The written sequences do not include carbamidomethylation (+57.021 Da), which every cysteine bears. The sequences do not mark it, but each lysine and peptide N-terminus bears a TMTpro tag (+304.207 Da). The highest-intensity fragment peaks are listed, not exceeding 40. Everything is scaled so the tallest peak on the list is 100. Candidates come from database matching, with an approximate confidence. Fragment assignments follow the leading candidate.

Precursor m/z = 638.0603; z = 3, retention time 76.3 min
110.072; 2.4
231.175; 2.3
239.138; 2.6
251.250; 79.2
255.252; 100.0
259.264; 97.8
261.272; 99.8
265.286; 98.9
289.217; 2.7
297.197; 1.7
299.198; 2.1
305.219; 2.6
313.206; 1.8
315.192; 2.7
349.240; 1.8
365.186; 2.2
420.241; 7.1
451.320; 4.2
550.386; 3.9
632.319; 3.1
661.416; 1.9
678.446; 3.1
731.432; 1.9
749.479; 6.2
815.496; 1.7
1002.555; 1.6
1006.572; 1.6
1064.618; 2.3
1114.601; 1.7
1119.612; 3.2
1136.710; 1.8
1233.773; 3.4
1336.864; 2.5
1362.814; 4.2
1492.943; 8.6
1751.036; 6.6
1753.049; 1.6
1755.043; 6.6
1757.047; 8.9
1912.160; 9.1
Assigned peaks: 451.320 (y1 +K); 550.386 (y2 +V); 678.446 (y3 +Q); 749.479 (y4 +A); 1492.943 (y8); 420.241 (b1 +D); 632.319 (b3 +PD); 1064.618 (b4 +K); 731.432 (b8^2); 661.416 (y3-NH3); 1912.160 (p)
Plausible peptides:
1. DPDKVAQVK: good
PTMs: only the fixed ones
Explained intensity: 9%
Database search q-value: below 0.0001
Neutral mass: 1911.159 Da

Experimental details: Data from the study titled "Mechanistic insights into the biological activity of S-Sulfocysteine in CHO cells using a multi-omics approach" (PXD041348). The sample was sourced from Cricetulus griseus. Sample details: run type: fraction series; strain: CHO-K1 GS; material: cells; extract: tryptic peptides, high pH reversed-phase fraction; fraction: fraction 3. The protein sample was treated with trypsin for digestion. Measurements were performed with timsTOF Pro as the instrument.